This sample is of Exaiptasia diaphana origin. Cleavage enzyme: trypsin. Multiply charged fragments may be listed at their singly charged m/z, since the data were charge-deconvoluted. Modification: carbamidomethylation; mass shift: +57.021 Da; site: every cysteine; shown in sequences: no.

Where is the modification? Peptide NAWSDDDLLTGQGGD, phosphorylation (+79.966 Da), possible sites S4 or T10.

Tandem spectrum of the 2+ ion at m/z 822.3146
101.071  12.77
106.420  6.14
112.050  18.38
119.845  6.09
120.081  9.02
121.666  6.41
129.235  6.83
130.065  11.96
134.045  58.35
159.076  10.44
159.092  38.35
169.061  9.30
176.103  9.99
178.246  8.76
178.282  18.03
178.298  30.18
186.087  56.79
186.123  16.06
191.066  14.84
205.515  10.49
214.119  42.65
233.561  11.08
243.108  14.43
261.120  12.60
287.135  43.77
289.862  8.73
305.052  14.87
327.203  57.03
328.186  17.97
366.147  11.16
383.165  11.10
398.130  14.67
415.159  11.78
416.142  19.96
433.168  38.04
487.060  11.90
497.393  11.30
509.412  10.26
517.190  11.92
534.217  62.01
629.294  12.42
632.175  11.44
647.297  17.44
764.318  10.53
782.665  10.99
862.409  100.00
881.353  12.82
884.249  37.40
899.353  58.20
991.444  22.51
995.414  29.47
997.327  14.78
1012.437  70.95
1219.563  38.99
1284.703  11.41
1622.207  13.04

With the modification on S4 there is a fit to y6 at 534.217, y7 at 647.297 and b7 at 884.249; with it on T10 there is not. The answer is S4, corresponding to NAWS[+79.9663]DDDLLTGQGGD.

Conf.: 0.99
Labelled peaks: 101.071 imm Q; 134.045 y1; 159.076 internal TG; 159.092 imm W; 169.061 b2-NH3; 186.087 b2; 191.066 y2; 243.108 internal GQG; 287.135 internal TGQ; 415.159 y5-H2O; 416.142 y5-NH3; 433.168 y5; 517.190 y6-NH3; 534.217 y6; 629.294 y7-H2O; 647.297 y7; 884.249 b7; 899.353 b8-H3PO4; 997.327 b8; 1012.437 b9-H3PO4